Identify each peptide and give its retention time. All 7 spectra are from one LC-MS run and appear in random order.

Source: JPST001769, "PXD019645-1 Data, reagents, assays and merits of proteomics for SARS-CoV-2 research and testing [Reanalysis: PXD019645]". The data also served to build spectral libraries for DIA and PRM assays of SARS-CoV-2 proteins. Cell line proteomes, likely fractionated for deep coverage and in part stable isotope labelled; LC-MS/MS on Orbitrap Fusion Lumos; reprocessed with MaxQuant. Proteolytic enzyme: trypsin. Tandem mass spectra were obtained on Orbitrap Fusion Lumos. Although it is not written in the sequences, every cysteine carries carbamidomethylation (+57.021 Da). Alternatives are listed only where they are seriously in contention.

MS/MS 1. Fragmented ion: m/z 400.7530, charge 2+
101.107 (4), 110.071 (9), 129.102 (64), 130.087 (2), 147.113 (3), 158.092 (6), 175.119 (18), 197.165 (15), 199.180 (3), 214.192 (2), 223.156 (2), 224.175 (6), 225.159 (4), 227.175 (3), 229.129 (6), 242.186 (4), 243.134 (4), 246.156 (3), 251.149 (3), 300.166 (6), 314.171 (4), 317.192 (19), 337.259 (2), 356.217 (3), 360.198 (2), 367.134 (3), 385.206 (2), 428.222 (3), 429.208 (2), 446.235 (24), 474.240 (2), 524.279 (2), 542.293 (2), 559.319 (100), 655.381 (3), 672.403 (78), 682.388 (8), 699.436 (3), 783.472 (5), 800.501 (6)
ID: KLLEAAR
ID confidence: 0.99
Explained peaks: 101.107 a1, 158.092 y1-NH3, 175.119 y1, 199.180 LL-CO internal, 214.192 a2, 224.175 b2-H2O, 225.159 b2-NH3, 227.175 LL internal, 229.129 y2-NH3, 242.186 b2, 243.134 LE internal, 246.156 y2, 300.166 y3-NH3, 314.171 LEA internal, 317.192 y3, 337.259 b3-H2O, 356.217 LLE internal, 385.206 LEAA internal, 428.222 y4-H2O, 429.208 y4-NH3, 446.235 y4, 542.293 y5-NH3, 559.319 y5, 655.381 y6-NH3, 672.403 y6, 800.501 precursor
Retention time: 3.2 min

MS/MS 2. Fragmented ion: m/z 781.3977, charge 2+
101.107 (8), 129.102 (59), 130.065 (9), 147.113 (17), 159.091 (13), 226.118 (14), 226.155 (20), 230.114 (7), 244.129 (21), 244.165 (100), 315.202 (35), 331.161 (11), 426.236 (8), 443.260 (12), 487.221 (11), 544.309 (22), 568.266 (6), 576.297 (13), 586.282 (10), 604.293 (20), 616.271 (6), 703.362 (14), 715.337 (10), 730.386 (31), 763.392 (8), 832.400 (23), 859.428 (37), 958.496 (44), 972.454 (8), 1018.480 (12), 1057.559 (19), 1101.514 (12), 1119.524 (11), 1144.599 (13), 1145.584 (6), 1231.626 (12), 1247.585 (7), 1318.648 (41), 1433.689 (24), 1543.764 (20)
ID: KDSSSVVEWTQAPK
ID confidence: 0.99
Explained peaks: 101.107 a1, 129.102 y1-H2O, 147.113 y1, 159.091 immonium W, 226.118 b2-H2O, 226.155 y2-H2O, 230.114 TQ internal, 244.129 b2, 244.165 y2, 315.202 y3, 331.161 b3, 426.236 y4-NH3, 443.260 y4, 544.309 y5, 576.297 a6, 586.282 b6-H2O, 604.293 b6, 703.362 b7, 730.386 y6, 832.400 b8, 859.428 y7, 958.496 y8, 1018.480 b9, 1057.559 y9, 1101.514 b10-H2O, 1119.524 b10, 1144.599 y10, 1231.626 y11, 1247.585 b11, 1433.689 y13
Retention time: 7.1 min

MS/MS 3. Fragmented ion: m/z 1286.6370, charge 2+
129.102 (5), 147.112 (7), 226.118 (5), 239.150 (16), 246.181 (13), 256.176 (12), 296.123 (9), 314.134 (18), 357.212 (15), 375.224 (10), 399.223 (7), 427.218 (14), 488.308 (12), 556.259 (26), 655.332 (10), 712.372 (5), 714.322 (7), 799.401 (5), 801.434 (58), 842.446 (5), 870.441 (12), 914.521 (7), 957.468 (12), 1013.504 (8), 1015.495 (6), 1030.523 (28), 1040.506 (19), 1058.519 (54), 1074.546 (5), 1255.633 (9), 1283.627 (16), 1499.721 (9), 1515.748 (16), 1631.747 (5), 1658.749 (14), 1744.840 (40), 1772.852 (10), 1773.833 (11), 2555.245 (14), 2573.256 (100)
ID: VRPSTGNSASTPQSQCLPSEIEVK
ID confidence: 0.99
Explained peaks: 129.102 y1-H2O, 147.112 y1, 226.118 PQ internal, 239.150 b2-NH3, 246.181 y2, 256.176 b2, 296.123 PSE-H2O internal, 314.134 PSE internal, 357.212 y3-H2O, 375.224 y3, 427.218 LPSE internal, 488.308 y4, 556.259 PSEIE internal, 655.332 PSEIEV internal, 712.372 b7, 714.322 PQSQCL internal, 799.401 b8, 801.434 y7, 842.446 a9, 870.441 b9, 914.521 y8, 957.468 b10, 1030.523 a11, 1040.506 b11-H2O, 1058.519 b11, 1074.546 y9, 1255.633 a13, 1283.627 b13, 1658.749 b16
Retention time: 7.8 min

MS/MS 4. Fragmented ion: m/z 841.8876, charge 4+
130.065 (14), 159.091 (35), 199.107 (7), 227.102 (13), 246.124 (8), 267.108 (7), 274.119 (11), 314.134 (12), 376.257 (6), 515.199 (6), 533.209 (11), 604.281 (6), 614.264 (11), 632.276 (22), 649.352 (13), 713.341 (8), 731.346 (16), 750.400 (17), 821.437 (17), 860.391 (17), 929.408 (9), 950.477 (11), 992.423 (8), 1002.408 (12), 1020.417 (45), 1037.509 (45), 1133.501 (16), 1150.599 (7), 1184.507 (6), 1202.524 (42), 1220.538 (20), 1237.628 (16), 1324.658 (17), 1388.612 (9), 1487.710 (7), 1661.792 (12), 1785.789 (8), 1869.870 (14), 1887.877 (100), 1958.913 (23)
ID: EHEHVVECISWAPESSYSSISEATGSETKK
ID confidence: 0.95
Explained peaks: 159.091 immonium W, 199.107 PE-CO internal, 227.102 PE internal, 246.124 SW-CO internal, 267.108 b2, 274.119 SW internal, 314.134 PES internal, 376.257 y3, 515.199 b4-H2O, 533.209 b4, 604.281 a5, 614.264 b5-H2O, 632.276 b5, 649.352 y6, 713.341 b6-H2O, 731.346 b6, 750.400 y7, 821.437 y8, 860.391 b7, 950.477 y9, 992.423 a8, 1002.408 b8-H2O, 1020.417 b8, 1037.509 y10, 1133.501 b9, 1150.599 y11, 1202.524 b10-H2O, 1220.538 b10, 1237.628 y12, 1324.658 y13, 1388.612 b11-H2O, 1487.710 y14, 1661.792 y16, 1869.870 y18-H2O, 1887.877 y18, 1958.913 y19
Retention time: 9.5 min

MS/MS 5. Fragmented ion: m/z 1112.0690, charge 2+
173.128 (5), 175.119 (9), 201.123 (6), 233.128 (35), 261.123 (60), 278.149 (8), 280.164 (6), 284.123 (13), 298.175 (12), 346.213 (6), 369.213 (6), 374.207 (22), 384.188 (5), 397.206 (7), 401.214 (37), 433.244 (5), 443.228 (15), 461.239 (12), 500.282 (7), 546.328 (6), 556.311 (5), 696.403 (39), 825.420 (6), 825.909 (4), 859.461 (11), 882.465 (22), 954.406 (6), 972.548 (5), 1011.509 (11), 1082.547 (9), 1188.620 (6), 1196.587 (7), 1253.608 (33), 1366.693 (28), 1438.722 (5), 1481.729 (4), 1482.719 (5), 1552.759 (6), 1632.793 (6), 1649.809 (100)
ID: SLPYLPADIGNAEGEPVVPER
ID confidence: 0.99
Explained peaks: 173.128 a2, 175.119 y1, 201.123 b2, 233.128 PY-CO internal, 261.123 PY internal, 280.164 b3-H2O, 284.123 PAD internal, 298.175 b3, 374.207 LPY internal, 384.188 y3-NH3, 397.206 LPAD internal, 401.214 y3, 433.244 a4, 443.228 b4-H2O, 461.239 b4, 500.282 y4, 556.311 b5-H2O, 696.403 y6, 882.465 y8, 1011.509 y9, 1082.547 y10, 1196.587 y11, 1253.608 y12, 1366.693 y13, 1481.729 y14, 1482.719 y14 iso1, 1552.759 y15, 1632.793 y16-NH3, 1649.809 y16
Retention time: 14.0 min

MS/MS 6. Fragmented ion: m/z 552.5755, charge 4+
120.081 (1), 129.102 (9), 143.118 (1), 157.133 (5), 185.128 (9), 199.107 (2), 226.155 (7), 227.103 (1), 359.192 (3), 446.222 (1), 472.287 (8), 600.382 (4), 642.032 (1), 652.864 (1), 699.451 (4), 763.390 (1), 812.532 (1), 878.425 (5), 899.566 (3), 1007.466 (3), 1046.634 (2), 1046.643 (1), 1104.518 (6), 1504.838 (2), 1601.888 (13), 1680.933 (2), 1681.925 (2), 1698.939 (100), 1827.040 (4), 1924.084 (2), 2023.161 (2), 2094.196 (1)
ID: IAVPKPPSIEEFSIVKPISR
ID confidence: 0.99
Explained peaks: 120.081 immonium F, 157.133 a2, 185.128 b2, 226.155 PK internal, 472.287 y4, 600.382 y5, 642.032 y17+++, 652.864 y11++, 699.451 y6, 812.532 y7, 899.566 y8, 1046.634 y9, 1504.838 y13, 1601.888 y14, 1680.933 y15-H2O, 1681.925 y15-NH3, 1698.939 y15, 1827.040 y16, 1924.084 y17, 2023.161 y18, 2094.196 y19
Retention time: 12.3 min

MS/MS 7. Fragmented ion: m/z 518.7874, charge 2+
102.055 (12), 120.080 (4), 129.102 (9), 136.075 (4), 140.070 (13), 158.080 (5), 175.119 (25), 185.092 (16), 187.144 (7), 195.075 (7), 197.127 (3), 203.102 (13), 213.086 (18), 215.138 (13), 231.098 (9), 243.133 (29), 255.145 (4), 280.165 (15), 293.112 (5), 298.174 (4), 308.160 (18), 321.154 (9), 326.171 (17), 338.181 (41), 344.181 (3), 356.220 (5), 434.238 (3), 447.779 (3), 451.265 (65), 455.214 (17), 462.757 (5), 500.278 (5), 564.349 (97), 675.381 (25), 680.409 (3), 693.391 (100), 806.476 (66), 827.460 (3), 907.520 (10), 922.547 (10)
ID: ETLELLYR
ID confidence: 0.99
Explained peaks: 102.055 a1, 136.075 immonium Y, 175.119 y1, 187.144 TL-CO internal, 197.127 TL-H2O internal, 203.102 a2, 213.086 b2-H2O, 215.138 TL internal, 231.098 b2, 243.133 LE internal, 321.154 y2-NH3, 326.171 b3-H2O, 338.181 y2, 344.181 b3, 356.220 LEL internal, 434.238 y3-NH3, 451.265 y3, 455.214 b4-H2O, 564.349 y4, 675.381 y5-H2O, 693.391 y5, 806.476 y6, 907.520 y7
Retention time: 11.0 min